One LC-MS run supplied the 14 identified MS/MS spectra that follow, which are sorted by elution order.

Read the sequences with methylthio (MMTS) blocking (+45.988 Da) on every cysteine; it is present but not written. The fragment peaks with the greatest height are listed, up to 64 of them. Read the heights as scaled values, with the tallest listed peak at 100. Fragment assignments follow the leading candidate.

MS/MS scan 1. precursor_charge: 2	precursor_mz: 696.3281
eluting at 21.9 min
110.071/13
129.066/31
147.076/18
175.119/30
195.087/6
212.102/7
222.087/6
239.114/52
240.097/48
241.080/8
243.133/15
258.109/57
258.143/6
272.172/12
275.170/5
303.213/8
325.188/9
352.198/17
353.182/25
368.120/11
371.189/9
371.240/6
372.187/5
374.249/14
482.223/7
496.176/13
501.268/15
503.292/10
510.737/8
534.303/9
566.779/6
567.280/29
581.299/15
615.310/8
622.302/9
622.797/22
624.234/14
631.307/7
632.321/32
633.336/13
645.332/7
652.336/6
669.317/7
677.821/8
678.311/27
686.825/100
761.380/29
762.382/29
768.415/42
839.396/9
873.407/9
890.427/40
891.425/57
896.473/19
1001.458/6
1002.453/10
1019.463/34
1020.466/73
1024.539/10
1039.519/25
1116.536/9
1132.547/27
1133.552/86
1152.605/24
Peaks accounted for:
  768.415 y6
  175.119 y1
  896.473 y7
  581.299 y9^2
  624.234 b5
  496.176 b4
  110.071 H immonium
  272.172 y2
  368.120 b3
  1024.539 y8
  534.303 y4
  371.240 y3
Leading candidate: DDHQQPHYVPR
Reliability: 90%
Runners-up: none
Mods: none
Precursor mass error: +2.8 ppm
Species: Rattus norvegicus
Order taken from the database: P6-H7
Further peaks fit a co-eluting peptide: THLSLSHNPEQK (2+, m/z 695.86): b2 239.114, y2 275.170, b3 352.198, y4 501.268, y5 615.310, y7 839.396, y9 1039.519, b10 1116.536, y10 1152.605

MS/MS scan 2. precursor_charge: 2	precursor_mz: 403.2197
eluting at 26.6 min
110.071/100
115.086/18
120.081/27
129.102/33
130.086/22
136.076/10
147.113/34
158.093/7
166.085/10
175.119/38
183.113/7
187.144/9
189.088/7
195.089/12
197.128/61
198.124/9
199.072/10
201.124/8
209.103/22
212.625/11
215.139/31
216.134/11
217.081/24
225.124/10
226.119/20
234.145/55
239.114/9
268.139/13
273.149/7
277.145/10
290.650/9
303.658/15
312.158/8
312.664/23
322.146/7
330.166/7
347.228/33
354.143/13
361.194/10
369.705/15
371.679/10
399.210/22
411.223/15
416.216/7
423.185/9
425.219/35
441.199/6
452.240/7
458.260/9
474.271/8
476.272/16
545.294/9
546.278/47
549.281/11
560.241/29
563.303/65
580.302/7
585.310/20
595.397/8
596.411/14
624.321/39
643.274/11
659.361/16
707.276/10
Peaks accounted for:
  563.303 y5
  234.145 y2
  546.278 y5-17
  147.113 y1
  347.228 y3
  129.102 y1-18
  215.139 a2
  130.086 y1-17
  659.361 y6-17
  476.272 y4
  216.134 y2-18
  225.124 b2-18
  545.294 y5-18
  458.260 y4-18
  312.158 b3-18
  273.149 y5-18^2
  330.166 b3
  441.199 b4-18
Leading candidate: ELSEISK
Reliability: 99%
Runners-up: none
Mods: none
Precursor mass error: +2.4 ppm
Order taken from the database: E1-L2

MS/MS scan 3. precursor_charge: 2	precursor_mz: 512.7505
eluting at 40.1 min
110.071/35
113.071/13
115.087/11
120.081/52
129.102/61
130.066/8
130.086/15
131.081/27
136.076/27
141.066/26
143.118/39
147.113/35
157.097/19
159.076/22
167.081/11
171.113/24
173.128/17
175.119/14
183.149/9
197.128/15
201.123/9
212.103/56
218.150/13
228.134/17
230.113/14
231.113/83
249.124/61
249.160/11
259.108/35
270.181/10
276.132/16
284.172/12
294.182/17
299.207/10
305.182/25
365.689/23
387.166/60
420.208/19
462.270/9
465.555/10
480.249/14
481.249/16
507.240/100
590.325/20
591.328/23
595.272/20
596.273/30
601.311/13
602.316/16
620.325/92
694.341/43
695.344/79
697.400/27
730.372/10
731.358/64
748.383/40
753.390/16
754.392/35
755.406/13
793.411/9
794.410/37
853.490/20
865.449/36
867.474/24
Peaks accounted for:
  507.240 y5
  620.325 y6
  731.358 y7-17
  249.124 a2
  129.102 y1-18
  387.166 b3-18
  120.081 F immonium
  748.383 y7
  259.108 b2-18
  147.113 y1
  305.182 y3
  365.689 y7-18^2
  420.208 y4
  602.316 y6-18
  130.086 y1-17
  218.150 y2
  730.372 y7-18
  201.123 y2-17
Leading candidate: EFQLSDSAK
Reliability: 99%
Runners-up: none
Mods: none
Precursor mass error: -0.8 ppm
Species: Rattus norvegicus
Order taken from the database: E1-F2

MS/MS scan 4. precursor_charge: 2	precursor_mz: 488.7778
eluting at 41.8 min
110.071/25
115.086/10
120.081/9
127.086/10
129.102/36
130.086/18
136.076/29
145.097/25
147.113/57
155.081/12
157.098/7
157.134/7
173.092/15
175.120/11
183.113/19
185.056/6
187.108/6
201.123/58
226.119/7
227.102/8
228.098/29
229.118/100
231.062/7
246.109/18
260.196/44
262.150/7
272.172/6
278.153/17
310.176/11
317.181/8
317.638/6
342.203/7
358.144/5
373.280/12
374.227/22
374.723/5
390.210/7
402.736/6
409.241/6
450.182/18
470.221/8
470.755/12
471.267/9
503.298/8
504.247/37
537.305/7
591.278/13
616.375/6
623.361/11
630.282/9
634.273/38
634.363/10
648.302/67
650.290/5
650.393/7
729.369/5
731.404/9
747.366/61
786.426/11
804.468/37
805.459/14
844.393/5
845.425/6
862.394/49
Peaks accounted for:
  147.113 y1
  804.468 y7
  129.102 y1-18
  136.076 Y immonium
  145.097 a2
  374.227 y6^2
  130.086 y1-17
  173.092 b2
  155.081 b2-18
  310.176 y2
  317.181 y5-17^2
  537.305 y4
  650.393 y5
  409.241 y3
  402.736 y7^2
Leading candidate: ATGPLQVYK
Reliability: 99%
Runners-up: none
Mods: none
Precursor mass error: +2.2 ppm
Species: Rattus norvegicus
Order taken from the database: A1-T2
Further peaks fit a co-eluting peptide: LDVGSPEMK (2+, m/z 488.25): b2 229.118, y2 278.153, y4 504.247, y5 591.278, y6 648.302, y8 862.394

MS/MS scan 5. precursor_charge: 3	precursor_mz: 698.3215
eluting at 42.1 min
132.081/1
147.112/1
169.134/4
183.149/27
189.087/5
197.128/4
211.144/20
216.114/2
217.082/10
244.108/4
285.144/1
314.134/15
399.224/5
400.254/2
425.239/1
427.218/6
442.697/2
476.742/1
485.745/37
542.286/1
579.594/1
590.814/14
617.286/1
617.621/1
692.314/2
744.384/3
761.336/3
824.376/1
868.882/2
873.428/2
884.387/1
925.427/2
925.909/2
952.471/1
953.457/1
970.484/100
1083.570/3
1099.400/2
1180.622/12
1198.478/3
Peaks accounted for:
  244.108 b2
  761.336 y14^2
  868.882 y16^2
  442.697 y8^2
  925.427 y17^2
  692.314 parent-18^3
  216.114 a2
  617.621 y17^3 iso1
  884.387 y8
  617.286 y17^3
  579.594 y16^3
Leading candidate: GWLSQHTGNLDGEDHAAER
Reliability: 90%
Runners-up: none
Mods: none
Precursor mass error: +3.3 ppm
Species: Rattus norvegicus
Order taken from the database: G1-W2, S4-Q5, H6-D11, G12-R19
Further peaks fit a co-eluting peptide: SEPIPETNEGPVK (2+, m/z 698.86): y1 147.112, b2 217.082, b3 314.134, y4 400.254, b4 427.218, y7 744.384, y8 873.428, y9 970.484, y10 1083.570, y11 1180.622

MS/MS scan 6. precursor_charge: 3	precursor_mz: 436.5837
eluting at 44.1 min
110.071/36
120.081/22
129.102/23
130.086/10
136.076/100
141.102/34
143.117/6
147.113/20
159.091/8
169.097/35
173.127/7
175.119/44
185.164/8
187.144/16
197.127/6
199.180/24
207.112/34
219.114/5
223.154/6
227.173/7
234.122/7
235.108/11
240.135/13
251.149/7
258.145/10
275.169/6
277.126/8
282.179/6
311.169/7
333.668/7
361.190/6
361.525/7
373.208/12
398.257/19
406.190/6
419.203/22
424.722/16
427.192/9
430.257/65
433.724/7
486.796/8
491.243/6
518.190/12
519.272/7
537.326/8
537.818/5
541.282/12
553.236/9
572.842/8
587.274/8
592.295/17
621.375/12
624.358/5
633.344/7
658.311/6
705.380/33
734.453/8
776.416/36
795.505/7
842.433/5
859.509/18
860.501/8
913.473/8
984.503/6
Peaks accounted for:
  110.071 H immonium
  199.180 a2
  129.102 y1-18
  147.113 y1
  541.282 y11^2
  130.086 y1-17
  913.473 y9
  587.274 y5
  361.525 y11^3 iso1
  227.173 b2
  658.311 y6
  361.190 y11^3
  984.503 y10
  842.433 y8
Leading candidate: LLPAAALASEHSK
Reliability: 90%
Runners-up: none
Mods: none
Precursor mass error: +3.6 ppm
Species: Rattus norvegicus
Order taken from the database: A6-L7, S9-S12

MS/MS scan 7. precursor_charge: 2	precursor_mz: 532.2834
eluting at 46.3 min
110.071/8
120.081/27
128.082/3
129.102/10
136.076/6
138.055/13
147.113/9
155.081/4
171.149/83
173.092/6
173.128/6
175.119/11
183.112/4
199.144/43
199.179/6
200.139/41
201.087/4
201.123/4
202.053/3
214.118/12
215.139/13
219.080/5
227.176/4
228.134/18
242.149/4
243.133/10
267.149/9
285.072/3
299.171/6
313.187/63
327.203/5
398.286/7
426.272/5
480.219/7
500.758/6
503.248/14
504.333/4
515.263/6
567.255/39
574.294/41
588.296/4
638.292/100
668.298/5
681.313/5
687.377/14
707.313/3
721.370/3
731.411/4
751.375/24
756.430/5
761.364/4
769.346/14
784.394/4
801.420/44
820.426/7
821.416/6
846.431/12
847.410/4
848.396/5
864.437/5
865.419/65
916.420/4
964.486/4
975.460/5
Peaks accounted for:
  638.292 y6
  171.149 a2
  865.419 y8
  313.187 b3
  801.420 y8-64
  199.144 b2
  200.139 internal-NI-28
  574.294 y6-64
  567.255 y5
  751.375 y7
  228.134 internal-NI
  687.377 y7-64
  214.118 internal-VN
  175.119 y1
  480.219 y4
  299.171 internal-NIA
  848.396 y8-17
  327.203 internal-VNI
  426.272 b4
  964.486 y9
  847.410 y8-18
Leading candidate: VVNIASTM[+15.9949]GR
Reliability: 99%
Runners-up: none
Mods: oxidation on M8
Precursor mass error: +2.9 ppm
Species: Rattus norvegicus
Order taken from the database: T7-G9

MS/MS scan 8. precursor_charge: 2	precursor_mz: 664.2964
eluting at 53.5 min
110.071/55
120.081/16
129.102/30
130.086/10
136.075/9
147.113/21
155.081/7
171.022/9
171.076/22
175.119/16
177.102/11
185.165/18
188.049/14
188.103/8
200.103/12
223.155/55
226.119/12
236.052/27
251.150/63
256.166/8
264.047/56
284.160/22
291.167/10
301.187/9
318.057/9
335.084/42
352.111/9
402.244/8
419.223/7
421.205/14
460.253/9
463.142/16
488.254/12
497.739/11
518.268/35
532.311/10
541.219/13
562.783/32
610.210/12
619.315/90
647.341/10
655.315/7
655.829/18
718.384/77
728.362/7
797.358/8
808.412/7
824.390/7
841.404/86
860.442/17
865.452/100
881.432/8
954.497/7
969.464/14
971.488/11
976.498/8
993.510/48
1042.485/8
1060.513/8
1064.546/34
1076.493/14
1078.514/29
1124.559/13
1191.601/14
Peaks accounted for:
  865.452 y8
  619.315 y6
  718.384 y7
  264.047 b2
  993.510 y9
  335.084 b3
  518.268 y5
  1064.546 y10
  236.052 a2
  120.081 F immonium
  175.119 y1
  463.142 b4
  488.254 y9-18^2
  610.210 b5
  200.103 internal-AQ
  318.057 b3-17
Leading candidate: NCAQFVTGSQAR
Reliability: 99%
Runners-up: none
Mods: only the fixed ones
Precursor mass error: -2.0 ppm
Species: Rattus norvegicus
Order taken from the database: N1-C2, G8-A11

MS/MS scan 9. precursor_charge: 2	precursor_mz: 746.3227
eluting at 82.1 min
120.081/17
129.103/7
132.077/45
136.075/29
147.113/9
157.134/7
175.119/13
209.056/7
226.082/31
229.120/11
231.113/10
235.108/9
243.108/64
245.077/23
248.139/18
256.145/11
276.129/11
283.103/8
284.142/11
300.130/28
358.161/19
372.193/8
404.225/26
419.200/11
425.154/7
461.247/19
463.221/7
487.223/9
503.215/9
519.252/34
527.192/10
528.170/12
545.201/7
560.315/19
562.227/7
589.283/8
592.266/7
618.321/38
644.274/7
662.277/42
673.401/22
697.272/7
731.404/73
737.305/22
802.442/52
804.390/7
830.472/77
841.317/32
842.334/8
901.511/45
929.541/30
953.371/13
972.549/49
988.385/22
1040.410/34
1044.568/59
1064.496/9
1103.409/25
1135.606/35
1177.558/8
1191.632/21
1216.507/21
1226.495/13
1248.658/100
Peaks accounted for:
  841.317 y8
  1103.409 y10
  988.385 y9
  737.305 parent-18^2
  1216.507 y11
  248.139 a2
  120.081 F immonium
  276.129 b2
  487.223 b4-17
  147.113 y1
  372.193 b3-17
  425.154 y3
  697.272 y6
  129.103 y1-18
Leading candidate: QFLDFGSSNACEK
Reliability: 90%
Runners-up: none
Mods: only the fixed ones
Precursor mass error: +9.3 ppm
Species: Rattus norvegicus
Order taken from the database: Q1-F2, G6-S7, S8-A10, C11-E12
Further peaks fit a co-eluting peptide: NQGFDVVLVDTAGR (2+, m/z 745.89): y1 175.119, b2 243.108, b3 300.130, y4 404.225, y5 519.252, b5 562.227, y6 618.321, y7 731.404, y8 830.472, y9 929.541, y10 1044.568, y11 1191.632, y12 1248.658

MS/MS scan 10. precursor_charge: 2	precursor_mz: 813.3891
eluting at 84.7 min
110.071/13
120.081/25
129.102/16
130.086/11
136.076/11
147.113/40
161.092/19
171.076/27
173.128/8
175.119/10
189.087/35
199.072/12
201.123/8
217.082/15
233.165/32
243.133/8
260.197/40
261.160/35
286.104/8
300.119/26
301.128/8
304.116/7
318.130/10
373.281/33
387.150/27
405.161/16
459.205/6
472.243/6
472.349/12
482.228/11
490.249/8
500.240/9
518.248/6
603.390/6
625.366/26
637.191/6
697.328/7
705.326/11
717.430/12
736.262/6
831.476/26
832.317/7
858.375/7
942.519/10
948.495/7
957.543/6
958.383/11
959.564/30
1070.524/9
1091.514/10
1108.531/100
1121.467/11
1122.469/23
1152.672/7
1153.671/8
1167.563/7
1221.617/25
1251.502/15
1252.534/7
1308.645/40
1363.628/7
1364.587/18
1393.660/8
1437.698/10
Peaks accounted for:
  1108.531 y9
  1308.645 y11
  147.113 y1
  260.197 y2
  189.087 b2
  373.281 y3
  171.076 b2-18
  387.150 b4-18
  300.119 b3-18
  831.476 y7
  1221.617 y10
  161.092 a2
  405.161 b4
  129.102 y1-18
  217.082 internal-SE
  717.430 y6
  199.072 internal-SE-18
  472.349 y4
  130.086 y1-17
  318.130 b3
  1091.514 y9-17
  1437.698 y12
  500.240 b5-18
  201.123 internal-SL
  286.104 internal-SES-18
  490.249 a5
  173.128 internal-SL-28
  304.116 internal-SES
  603.390 y5
  518.248 b5
  459.205 internal-NNMV
Leading candidate: TSESLCQNNMVILK
Reliability: 99%
Runners-up: none
Mods: only the fixed ones
Precursor mass error: +0.8 ppm
Species: Rattus norvegicus
Order taken from the database: T1-S2, C6-Q7

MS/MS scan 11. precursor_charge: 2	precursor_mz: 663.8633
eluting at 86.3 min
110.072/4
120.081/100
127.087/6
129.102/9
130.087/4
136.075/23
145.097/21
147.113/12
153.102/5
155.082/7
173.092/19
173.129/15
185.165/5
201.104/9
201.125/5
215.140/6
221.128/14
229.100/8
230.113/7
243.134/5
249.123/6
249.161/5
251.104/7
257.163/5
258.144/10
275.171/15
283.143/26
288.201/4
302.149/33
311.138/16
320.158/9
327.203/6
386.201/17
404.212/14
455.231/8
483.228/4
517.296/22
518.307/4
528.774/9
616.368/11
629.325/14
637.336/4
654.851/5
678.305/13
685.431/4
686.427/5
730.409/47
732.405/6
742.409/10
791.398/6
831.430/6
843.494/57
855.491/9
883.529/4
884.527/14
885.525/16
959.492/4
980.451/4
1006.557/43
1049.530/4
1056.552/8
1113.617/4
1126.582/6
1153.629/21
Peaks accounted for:
  120.081 F immonium
  843.494 y7
  730.409 y6
  1006.557 y8
  302.149 b3-18
  283.143 internal-FY-28
  136.075 Y immonium
  517.296 y4
  145.097 a2
  1153.629 y9
  173.092 b2
  386.201 y3-18
  311.138 internal-FY
  275.171 y2
  404.212 y3
  221.128 internal-TF-28
  147.113 y1
  616.368 y5
  258.144 y2-17
  129.102 y1-18
  320.158 b3
  455.231 a4
  155.082 b2-18
  249.123 internal-TF
  215.140 internal-LE-28
  791.398 b7-18
  327.203 internal-LNV
  654.851 parent-17^2
  243.134 internal-LE
  257.163 y2-18
  483.228 b4
  130.087 y1-17
Leading candidate: ATFYLNVLEQK isolated at M+1
Reliability: 90%
Runners-up: none
Mods: none
Order taken from the database: A1-T2

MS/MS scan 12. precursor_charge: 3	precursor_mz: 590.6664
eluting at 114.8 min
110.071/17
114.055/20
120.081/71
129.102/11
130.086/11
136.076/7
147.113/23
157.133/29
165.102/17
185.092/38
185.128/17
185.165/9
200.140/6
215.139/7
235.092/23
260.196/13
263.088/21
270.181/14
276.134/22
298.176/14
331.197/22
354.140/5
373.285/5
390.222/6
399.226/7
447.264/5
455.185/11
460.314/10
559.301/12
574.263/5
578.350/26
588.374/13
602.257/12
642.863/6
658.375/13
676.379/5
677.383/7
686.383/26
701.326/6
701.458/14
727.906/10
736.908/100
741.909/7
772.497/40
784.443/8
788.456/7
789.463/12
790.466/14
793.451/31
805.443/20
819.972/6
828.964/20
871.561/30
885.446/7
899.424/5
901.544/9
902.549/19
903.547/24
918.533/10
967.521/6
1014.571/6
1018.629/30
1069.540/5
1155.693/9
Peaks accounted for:
  736.908 y13^2
  120.081 F immonium
  772.497 y7
  185.092 b2
  793.451 y14^2
  1018.629 y9
  871.561 y8
  157.133 internal-AL-28
  578.350 y10^2
  686.383 y12^2
  147.113 y1
  828.964 y15^2
  114.055 b1
  110.071 H immonium
  185.128 internal-AL
  701.458 y6
  298.176 b3
  270.181 a3
  588.374 y5
  260.196 y2
  129.102 y1-18
  455.185 internal-TSEH
  130.086 y1-17
  727.906 y13-18^2
  460.314 y4
  1155.693 y10
  784.443 y14-18^2
  215.139 internal-LT
  399.226 b4
  677.383 y12-18^2
  819.972 y15-18^2
  642.863 y11^2
  1069.540 b10
  354.140 internal-SEH
  899.424 b8
  373.285 y3
Leading candidate: [+42.0106]-AALTSEHFVALQSLLK
Reliability: 99%
Runners-up: none
Mods: acetylation on the N-terminus
Precursor mass error: +2.8 ppm
Species: Rattus norvegicus
Order taken from the database: none

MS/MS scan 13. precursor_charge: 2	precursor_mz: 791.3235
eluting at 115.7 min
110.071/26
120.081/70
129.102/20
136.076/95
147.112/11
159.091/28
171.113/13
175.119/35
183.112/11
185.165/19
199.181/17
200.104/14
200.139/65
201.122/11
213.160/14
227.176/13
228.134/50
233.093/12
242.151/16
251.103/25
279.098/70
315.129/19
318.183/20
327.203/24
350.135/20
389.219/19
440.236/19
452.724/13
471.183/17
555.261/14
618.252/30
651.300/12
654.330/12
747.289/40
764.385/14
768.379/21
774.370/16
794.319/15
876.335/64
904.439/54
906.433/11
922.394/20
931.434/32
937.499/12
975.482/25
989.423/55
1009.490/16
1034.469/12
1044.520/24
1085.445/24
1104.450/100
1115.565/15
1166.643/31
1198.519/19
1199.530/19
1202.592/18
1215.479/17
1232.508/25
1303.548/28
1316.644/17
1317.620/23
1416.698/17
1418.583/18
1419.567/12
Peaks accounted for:
  1104.450 y8
  136.076 Y immonium
  120.081 F immonium
  279.098 b2
  876.335 y6
  989.423 y7
  747.289 y5
  175.119 y1
  618.252 y4
  1303.548 y10
  251.103 a2
  1232.508 y9
  350.135 b3
  315.129 internal-DAQ
  1418.583 y11
  1215.479 y9-17
  471.183 y3
  200.104 internal-AQ
Leading candidate: YDAQDLEEFCFR
Reliability: 99%
Runners-up: none
Mods: only the fixed ones
Precursor mass error: +3.1 ppm
Species: Rattus norvegicus
Order taken from the database: C10-F11

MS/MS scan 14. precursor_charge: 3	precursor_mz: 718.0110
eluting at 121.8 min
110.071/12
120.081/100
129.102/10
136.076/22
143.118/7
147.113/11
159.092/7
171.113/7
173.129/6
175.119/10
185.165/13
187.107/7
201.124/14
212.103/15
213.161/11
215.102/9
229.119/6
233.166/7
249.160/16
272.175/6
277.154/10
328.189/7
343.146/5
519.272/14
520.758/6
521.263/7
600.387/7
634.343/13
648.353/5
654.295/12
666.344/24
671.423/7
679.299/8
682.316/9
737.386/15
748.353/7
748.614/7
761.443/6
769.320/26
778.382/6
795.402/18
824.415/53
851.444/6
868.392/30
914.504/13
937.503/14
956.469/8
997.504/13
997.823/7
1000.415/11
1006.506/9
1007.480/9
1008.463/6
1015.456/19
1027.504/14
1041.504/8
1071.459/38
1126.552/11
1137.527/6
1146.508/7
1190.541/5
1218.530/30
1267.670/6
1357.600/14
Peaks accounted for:
  120.081 F immonium
  868.392 y8
  769.320 y7
  136.076 Y immonium
  1015.456 y9
  795.402 b7
  249.160 a2
  1357.600 y12
  654.295 y6
  147.113 y1
  129.102 y1-18
  277.154 b2
  682.316 b6
  1006.506 b9
  679.299 y12^2
  1146.508 y10
  778.382 b7-17
  1137.527 b10
  343.146 internal-PNM
Leading candidate: IYFGSNIPNMFVDSSCALK
Reliability: 90%
Runners-up: none
Mods: only the fixed ones
Precursor mass error: +12.7 ppm
Species: Rattus norvegicus
Order taken from the database: I1-Y2, F3-N6, P8-N9, S14-L18

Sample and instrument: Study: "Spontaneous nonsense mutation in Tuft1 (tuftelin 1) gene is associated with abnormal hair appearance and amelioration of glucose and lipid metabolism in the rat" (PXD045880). Sample source (organism): Rattus norvegicus. Conditions of this sample: strain: BXH6 recombinant inbred; material: liver; genotype: Tuft1 nonsense mutant. The protease used was trypsin. Which instrument and fragmentation? Orbitrap Exploris 480 and HCD.